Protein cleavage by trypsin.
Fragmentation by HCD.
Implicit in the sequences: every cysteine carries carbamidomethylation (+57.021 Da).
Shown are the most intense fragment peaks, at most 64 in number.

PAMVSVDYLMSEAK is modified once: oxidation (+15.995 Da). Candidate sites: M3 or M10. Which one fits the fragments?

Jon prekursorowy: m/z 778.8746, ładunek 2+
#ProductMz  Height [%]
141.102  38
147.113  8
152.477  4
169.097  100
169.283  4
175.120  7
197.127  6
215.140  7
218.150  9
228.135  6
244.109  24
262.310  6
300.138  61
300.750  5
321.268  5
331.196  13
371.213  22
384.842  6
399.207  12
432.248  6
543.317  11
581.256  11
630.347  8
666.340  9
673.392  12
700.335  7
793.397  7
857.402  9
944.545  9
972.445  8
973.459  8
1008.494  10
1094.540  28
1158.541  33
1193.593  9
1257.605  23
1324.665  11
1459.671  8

Judged by b3 at 300.138, y10 at 1158.541 and y11 at 1257.605, the fit is to M10 and not to M3. PAMVSVDYLM[Oxidation]SEAK, modified at M10.

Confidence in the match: 90%
Explained peaks:
y1 +K 147.11
y2 +A 218.15
y5 +M[Oxidation]SE 581.26
y7 +YL 857.40
y8 +D 972.45
y10 +SV 1158.54
y11 +V 1257.61
y13 +AM 1459.67
b2 +PA 169.10
b3 +M 300.14
b4 +V 399.21
b7 +SVD 700.34
y6-CH4SO 630.35
y10-CH4SO 1094.54
a2 141.10
a4 371.21